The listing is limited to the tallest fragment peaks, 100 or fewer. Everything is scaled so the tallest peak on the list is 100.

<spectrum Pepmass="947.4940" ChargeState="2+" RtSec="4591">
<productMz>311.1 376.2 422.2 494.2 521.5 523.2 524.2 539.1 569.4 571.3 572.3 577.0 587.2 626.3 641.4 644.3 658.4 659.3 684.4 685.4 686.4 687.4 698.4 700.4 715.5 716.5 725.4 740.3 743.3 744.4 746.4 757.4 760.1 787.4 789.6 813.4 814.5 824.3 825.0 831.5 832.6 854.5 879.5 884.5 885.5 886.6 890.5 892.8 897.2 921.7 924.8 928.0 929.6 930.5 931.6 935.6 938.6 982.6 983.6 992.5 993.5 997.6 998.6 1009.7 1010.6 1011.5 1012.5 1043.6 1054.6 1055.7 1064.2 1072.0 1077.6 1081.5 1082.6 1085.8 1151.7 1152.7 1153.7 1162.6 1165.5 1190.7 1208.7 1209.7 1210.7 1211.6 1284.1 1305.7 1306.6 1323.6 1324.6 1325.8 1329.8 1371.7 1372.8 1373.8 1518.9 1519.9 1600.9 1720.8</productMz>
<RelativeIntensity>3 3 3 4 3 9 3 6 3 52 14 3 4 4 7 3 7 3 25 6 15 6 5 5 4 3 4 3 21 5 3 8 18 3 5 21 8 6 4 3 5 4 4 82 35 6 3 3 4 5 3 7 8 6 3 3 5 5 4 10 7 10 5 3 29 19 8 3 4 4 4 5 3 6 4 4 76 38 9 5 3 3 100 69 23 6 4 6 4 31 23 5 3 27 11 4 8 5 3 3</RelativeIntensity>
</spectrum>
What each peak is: [(376.2, "b3"), (523.2, "b4"), (524.2, "b4+i"), (571.3, "y5"), (572.3, "y5+i"), (658.4, "a5"), (684.4, "y6"), (685.4, "y6+i"), (686.4, "b5 or y13^2"), (725.4, "b6-H2O"), (743.3, "b6"), (744.4, "b6+i"), (760.1, "y14^2"), (813.4, "y7"), (814.5, "y7+i"), (879.5, "b8-H2O"), (884.5, "y8"), (885.5, "y8+i"), (992.5, "b9-H2O"), (993.5, "b9-H2O+i"), (997.6, "y9"), (998.6, "y9+i"), (1010.6, "b9"), (1011.5, "b9+i"), (1054.6, "y10"), (1081.5, "b10"), (1082.6, "b10+i"), (1151.7, "y11"), (1152.7, "y11+i"), (1190.7, "y12-H2O"), (1208.7, "y12"), (1209.7, "y12+i"), (1305.7, "b12-H2O"), (1306.6, "b12-H2O+i"), (1323.6, "b12"), (1324.6, "b12+i"), (1371.7, "y13"), (1372.8, "y13+i"), (1518.9, "y14"), (1519.9, "y14+i")]
Match: FVEFYGPGIAELPLADR
Confidence: 99%
Calculated monoisotopic mass: 1892.9672 Da
Intensity explained: 75%
Protein match: Aconitate hydratase A (GRAN_1958, A0A4Q0T8Z7)
Neutral mass: 1892.973 Da

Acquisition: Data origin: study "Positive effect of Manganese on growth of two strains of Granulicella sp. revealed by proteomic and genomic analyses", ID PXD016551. Taxon: Granulicella sp. The sample: strain: WH15; genome: CP042596; material: cells (cytosolic protein extract); time: day 4 of growth; medium: PSYL5 medium. Peptides were generated by digestion with trypsin. Mass spectrometer LTQ Orbitrap Velos, fragmentation CID. Fragments were measured at unit resolution, so match them within 0.5 m/z.